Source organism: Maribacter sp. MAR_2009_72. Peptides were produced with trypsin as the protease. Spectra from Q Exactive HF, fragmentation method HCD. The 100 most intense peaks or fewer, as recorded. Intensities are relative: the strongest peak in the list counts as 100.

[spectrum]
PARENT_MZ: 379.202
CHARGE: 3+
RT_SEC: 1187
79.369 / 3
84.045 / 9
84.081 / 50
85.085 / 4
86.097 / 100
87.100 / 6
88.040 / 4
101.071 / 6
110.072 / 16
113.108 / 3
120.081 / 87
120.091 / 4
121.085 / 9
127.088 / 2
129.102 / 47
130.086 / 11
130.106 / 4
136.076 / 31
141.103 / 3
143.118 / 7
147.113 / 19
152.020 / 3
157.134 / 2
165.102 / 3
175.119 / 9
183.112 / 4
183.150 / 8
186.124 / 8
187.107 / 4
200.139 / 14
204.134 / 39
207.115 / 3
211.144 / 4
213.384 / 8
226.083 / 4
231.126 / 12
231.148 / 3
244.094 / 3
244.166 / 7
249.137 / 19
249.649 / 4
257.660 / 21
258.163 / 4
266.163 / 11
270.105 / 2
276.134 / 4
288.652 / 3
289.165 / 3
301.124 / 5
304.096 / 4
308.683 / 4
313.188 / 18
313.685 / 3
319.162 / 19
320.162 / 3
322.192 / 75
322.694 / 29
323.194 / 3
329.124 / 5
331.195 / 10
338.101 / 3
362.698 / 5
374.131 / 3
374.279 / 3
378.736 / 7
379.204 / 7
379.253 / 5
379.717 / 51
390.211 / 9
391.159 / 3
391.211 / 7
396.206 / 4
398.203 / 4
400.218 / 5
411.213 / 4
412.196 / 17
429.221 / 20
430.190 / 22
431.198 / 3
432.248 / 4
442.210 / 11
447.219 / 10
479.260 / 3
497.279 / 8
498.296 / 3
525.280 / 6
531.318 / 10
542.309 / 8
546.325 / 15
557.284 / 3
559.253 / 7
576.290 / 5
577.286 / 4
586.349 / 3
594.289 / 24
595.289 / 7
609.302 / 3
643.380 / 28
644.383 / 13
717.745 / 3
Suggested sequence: KHYIFQDGK, 99%
PTMs: none
Calculated monoisotopic mass: 1134.5822 Da
Share of listed intensity explained: 55%
Backbone bonds with an ion: 7 of 8
Observed mass: 1134.584 Da
Order not fixed by the main ion series: K1-H2
Fragment annotation:
| m/z | ion |
|---|---|
| 86.10 | Imm-L/I |
| 120.08 | Imm-F |
| 84.08 | Imm-K-NH3 |
| 129.10 | y(1)-H2O |
| 204.13 | y(2) |
| 136.08 | Imm-Y |
| 594.29 | y(5) |
| 430.19 | y(4)-NH3 |
| 429.22 | b(3) |
| 147.11 | y(1) |
| 249.14 | b(2)-NH3 |
| 319.16 | y(3) |
| 412.20 | b(3)-NH3 |
| 110.07 | Imm-H |
| 130.09 | y(1)-NH3 |
| 266.16 | b(2) |
| 447.22 | y(4) |
| 84.05 | Imm-Q-NH3 |
| 121.09 | Imm-F M+1 |
| 186.12 | y(2)-H2O |
| 542.31 | b(4) |
| 379.20 | p 3+ |
| 595.29 | y(5) M+1 |
| 101.07 | Imm-Q |
| 525.28 | b(4)-NH3 |
| 87.10 | Imm-L/I M+1 |
| 400.22 | b(6)-H2O 2+ |
| 411.21 | b(3)-H2O |
| 130.11 | y(1)-H2O M+1 |
| 88.04 | Imm-D |
| 276.13 | internal-FQ |
| 85.09 | Imm-K-NH3 M+1 |
| 187.11 | y(2)-NH3 |
| 244.09 | internal-QD |
| 320.16 | y(3) M+1 |
| 391.16 | internal-FQD |